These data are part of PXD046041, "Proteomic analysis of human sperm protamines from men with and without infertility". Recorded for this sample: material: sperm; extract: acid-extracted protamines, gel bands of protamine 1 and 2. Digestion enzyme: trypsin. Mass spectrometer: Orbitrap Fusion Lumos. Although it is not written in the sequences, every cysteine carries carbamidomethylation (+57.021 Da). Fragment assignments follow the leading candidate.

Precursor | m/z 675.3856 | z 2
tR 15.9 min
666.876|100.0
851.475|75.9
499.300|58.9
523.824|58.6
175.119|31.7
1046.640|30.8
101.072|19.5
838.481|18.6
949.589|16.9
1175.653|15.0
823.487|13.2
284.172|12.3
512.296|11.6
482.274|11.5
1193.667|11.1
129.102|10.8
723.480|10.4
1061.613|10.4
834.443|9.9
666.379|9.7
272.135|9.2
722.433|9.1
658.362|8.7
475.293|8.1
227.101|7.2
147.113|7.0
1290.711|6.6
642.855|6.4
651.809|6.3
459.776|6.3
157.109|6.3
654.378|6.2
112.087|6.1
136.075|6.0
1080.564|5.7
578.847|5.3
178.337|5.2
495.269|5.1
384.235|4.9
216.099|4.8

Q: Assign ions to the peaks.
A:
175.119 y1+
499.300 y4+
838.481 y7+
1193.667 y10+
384.235 b3+
512.296 b4+
722.433 b6+
851.475 b7+
1061.613 b9+
1175.653 b10+
157.109 y1-H2O+
272.135 y2-NH3+
482.274 y4-NH3+
495.269 b4-NH3+
834.443 b7-NH3+
666.379 precursor-H2O++
666.876 precursor-NH3++
227.101 int. EP
101.072 immonium Q
112.087 immonium R-NH3

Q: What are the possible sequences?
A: RINQPIEPLNR, secure

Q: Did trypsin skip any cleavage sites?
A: 1 left uncut: after R1.